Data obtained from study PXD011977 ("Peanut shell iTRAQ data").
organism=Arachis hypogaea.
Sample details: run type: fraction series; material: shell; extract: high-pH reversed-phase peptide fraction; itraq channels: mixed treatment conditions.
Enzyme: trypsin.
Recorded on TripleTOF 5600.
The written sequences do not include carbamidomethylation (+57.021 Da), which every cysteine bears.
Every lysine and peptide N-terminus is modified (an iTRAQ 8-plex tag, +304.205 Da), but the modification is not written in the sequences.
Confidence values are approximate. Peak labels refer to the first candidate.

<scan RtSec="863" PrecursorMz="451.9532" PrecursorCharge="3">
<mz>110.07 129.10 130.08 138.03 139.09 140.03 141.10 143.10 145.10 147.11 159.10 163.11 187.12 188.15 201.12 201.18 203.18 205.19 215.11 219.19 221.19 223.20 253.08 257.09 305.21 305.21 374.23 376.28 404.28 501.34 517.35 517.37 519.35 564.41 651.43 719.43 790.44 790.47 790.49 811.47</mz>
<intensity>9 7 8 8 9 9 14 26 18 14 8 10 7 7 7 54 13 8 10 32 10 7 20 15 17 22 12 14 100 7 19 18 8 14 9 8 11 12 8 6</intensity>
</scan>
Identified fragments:
b2: 517.37
y2: 564.41
b5: 790.47
b4: 719.43
Call: VLSDALK
Posterior probability: 55%
Close rivals: VIASDIK [10%]
More than one peptide fits the precursor and some of the fragments.